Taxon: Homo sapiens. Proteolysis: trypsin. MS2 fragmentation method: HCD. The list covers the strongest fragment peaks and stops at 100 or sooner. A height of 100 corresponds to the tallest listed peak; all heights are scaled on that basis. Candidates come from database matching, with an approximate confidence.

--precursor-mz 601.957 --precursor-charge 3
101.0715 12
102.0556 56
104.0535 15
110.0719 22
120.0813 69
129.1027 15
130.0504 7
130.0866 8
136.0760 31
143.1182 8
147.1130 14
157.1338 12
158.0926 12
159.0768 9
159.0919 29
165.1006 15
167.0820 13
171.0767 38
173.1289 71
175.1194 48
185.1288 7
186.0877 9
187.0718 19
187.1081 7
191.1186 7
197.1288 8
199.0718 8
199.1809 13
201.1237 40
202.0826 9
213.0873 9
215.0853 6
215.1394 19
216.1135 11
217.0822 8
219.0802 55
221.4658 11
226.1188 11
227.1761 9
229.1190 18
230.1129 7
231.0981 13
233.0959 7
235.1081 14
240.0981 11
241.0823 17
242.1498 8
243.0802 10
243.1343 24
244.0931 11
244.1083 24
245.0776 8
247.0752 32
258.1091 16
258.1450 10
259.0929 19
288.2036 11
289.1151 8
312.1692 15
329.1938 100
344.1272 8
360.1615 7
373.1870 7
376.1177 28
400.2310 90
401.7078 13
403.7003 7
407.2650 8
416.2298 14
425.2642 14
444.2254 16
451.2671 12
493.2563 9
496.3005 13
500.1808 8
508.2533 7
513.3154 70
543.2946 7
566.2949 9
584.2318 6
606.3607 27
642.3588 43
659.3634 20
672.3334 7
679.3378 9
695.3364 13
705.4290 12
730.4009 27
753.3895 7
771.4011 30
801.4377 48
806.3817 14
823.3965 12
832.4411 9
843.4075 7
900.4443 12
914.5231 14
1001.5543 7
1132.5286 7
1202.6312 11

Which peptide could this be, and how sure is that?
- SLGWVEMTEEELAPGR - 0.99

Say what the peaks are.
102.0556 → imm E
104.0535 → imm M
158.0926 → y1-NH3
159.0919 → imm W
165.1006 → y3²⁺
173.1289 → a2
175.1194 → y1
201.1237 → b2
226.1188 → int. APG
258.1450 → b3
312.1692 → y3-NH3
329.1938 → y3
360.1615 → int. VEM
400.2310 → y4
416.2298 → a4
444.2254 → b4
513.3154 → y5
543.2946 → b5
642.3588 → y6
672.3334 → b6
753.3895 → y7-H2O
771.4011 → y7
900.4443 → y8
1132.5286 → y10

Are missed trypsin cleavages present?
None present.